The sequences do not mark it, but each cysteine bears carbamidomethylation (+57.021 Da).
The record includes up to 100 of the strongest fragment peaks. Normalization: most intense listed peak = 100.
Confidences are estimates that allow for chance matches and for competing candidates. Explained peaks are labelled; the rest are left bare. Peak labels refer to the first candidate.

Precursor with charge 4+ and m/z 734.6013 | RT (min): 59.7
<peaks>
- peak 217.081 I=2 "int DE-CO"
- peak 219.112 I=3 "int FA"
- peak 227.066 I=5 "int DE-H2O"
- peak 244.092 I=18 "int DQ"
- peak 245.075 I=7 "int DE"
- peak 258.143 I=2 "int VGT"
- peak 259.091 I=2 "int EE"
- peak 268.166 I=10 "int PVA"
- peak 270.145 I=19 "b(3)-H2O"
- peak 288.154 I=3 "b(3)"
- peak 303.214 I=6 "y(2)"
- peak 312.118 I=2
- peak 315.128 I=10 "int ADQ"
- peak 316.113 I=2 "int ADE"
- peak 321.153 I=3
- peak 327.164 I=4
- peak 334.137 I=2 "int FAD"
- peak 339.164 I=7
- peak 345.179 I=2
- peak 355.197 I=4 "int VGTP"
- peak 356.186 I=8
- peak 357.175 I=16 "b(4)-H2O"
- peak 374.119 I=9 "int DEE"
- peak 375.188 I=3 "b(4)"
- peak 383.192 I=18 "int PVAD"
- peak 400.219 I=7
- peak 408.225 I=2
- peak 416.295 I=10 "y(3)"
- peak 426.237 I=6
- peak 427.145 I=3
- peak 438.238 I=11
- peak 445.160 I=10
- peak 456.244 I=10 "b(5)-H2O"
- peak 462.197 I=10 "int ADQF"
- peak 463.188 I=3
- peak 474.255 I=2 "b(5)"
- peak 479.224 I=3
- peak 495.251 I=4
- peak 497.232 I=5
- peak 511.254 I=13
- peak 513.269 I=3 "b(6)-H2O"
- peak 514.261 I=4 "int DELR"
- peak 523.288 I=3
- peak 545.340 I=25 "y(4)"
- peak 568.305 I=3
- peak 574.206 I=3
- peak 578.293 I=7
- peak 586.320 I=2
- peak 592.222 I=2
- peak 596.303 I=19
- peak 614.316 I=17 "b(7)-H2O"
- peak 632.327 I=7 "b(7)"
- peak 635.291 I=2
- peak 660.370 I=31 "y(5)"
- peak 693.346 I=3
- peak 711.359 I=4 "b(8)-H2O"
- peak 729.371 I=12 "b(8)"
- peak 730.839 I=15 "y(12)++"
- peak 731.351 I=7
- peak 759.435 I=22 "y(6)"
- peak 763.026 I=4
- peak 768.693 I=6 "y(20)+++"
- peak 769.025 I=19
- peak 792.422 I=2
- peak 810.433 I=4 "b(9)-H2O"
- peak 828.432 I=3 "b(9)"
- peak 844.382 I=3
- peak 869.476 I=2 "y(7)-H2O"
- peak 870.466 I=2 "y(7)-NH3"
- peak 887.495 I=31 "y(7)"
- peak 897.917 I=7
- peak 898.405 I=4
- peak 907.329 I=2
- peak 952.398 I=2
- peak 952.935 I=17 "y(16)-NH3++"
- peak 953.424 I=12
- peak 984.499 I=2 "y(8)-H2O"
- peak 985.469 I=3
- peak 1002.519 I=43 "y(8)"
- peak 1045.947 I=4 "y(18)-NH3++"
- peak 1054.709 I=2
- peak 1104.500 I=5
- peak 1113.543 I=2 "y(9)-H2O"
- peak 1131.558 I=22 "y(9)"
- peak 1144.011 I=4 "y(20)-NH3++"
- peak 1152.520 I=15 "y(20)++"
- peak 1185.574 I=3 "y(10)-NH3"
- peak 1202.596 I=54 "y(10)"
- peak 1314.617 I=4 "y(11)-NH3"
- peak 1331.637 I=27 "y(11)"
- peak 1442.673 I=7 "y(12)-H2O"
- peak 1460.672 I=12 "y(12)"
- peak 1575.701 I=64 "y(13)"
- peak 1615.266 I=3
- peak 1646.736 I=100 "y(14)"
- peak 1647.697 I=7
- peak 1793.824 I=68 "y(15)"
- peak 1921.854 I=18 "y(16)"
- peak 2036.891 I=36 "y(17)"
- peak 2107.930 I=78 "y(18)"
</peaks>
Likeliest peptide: TSVSVGTPVADQFADEEAEDQVDELRK
Match confidence: almost certain, 99%
Calculated monoisotopic mass: 2934.3731 Da | Precursor mass error: +1.0 ppm | Backbone bonds with an ion: 22 of 26 | Protein's organism: Sordaria macrospora | Residues whose order the peaks leave open: T1-V3, G6-T7, R26-K27

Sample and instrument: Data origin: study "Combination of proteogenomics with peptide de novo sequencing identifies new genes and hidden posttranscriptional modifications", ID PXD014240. The biological material was derived from Sordaria macrospora. Sample details: strain: R19027 (wild type); genotype: wild type; genome: PRJNA391581; material: mycelium; time: 7 days; medium: BMM liquid medium; method: trypsin digestion, pH 8. Proteolytic enzyme: trypsin.